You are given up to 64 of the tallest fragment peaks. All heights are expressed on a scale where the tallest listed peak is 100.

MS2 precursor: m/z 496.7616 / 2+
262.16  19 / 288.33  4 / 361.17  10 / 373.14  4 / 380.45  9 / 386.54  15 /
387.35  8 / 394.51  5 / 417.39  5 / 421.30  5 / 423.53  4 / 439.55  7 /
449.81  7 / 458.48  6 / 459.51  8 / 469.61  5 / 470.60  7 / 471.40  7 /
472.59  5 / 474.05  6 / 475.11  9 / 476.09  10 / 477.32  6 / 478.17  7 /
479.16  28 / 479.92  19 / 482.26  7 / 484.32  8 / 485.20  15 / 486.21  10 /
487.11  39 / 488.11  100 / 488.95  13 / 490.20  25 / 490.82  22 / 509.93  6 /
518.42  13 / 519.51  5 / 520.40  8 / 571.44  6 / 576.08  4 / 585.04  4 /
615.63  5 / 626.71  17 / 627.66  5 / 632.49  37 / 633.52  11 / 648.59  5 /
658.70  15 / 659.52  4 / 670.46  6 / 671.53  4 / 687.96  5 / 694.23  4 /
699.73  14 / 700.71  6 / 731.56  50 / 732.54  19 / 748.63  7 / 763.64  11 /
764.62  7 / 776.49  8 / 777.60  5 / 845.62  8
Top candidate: FNVNTELR
Posterior probability: 0.98
Theoretical neutral mass: 991.5087 Da | Precursor mass error: -0.0 ppm | Intensity explained: 38% | Bonds covered: 6 of 7 | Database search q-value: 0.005
Fragment matches: 262.16 (b2+); 288.33 (y2+); 361.17 (b3+); 417.39 (y3+); 475.11 (b4+); 488.11 (precursor-H2O++); 518.42 (y4+); 519.51 (y4+ M+1); 632.49 (y5+); 633.52 (y5+ M+1); 731.56 (y6+); 732.54 (y6+ M+1); 845.62 (y7+)

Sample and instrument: Sample from Selaginella moellendorffii. Co-fractionation mass spectrometry of a native protein extract from the spike moss Selaginella moellendorffii to discover conserved protein complexes. One extract from green tissue was separated by size exclusion chromatography and by a triple-column ion exchange series, and each fraction was analysed by LC-MS/MS. Sample details: run type: fraction series; material: green tissue; extract: native protein extract, size exclusion chromatography; fraction: SEC fraction 12. Peptides were generated by digestion with trypsin. Acquisition was done on Orbitrap Fusion Lumos. Fragment masses are of low resolution, good to about 0.5 m/z.